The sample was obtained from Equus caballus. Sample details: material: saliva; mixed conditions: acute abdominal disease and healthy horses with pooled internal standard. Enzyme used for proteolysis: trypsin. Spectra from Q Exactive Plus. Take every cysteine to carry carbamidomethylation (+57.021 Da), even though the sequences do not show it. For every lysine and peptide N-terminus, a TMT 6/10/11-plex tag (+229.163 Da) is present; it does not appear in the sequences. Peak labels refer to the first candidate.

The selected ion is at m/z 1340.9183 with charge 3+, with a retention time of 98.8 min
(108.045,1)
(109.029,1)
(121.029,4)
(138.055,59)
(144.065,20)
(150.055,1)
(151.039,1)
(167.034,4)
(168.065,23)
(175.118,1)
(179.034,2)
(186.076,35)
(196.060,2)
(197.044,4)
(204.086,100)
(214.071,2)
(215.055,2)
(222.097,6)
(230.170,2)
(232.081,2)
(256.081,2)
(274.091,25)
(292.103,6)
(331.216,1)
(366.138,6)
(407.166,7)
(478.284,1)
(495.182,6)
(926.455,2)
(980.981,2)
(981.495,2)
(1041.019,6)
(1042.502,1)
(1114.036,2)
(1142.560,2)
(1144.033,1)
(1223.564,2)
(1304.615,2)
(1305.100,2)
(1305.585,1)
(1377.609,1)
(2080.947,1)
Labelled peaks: y1+ +R = 175.118, b1+ +T = 331.216, b2+ +F = 478.284, b5+ +FWD = 926.455, HexNAc fragment oxonium = 138.055, HexNAc fragment oxonium = 144.065, HexNAc-2H2O oxonium = 168.065, HexNAc-H2O oxonium = 186.076, HexNAc oxonium = 204.086, NeuAc-H2O oxonium = 274.091, NeuAc oxonium = 292.103, HexHexNAc oxonium = 366.138, Y1++ = 1041.019, Y1+Fuc++ = 1114.036, Y2++ = 1142.560, Y3++ = 1223.564, Y4++ = 1304.615, whole tag = 230.170
What it could be:
- TFFWDFQTN(HexNAc6Hex3Fuc1NeuAc1)STVR isolated at M+1 (confidence 0.90)
Elemental formula: C168[13C]4H260N27[15N]O81
Monoisotopic mass: 4018.7191 Da
Backbone bonds with an ion: 4 of 12
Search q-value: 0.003
Source protein: Prolactin-inducible protein homolog (PIP, F6V6R7)
Organism: Equus caballus
Measured neutral mass: 4019.733 Da (M+1 peak)
Stretches of unproven order: F3-D5, F6-V12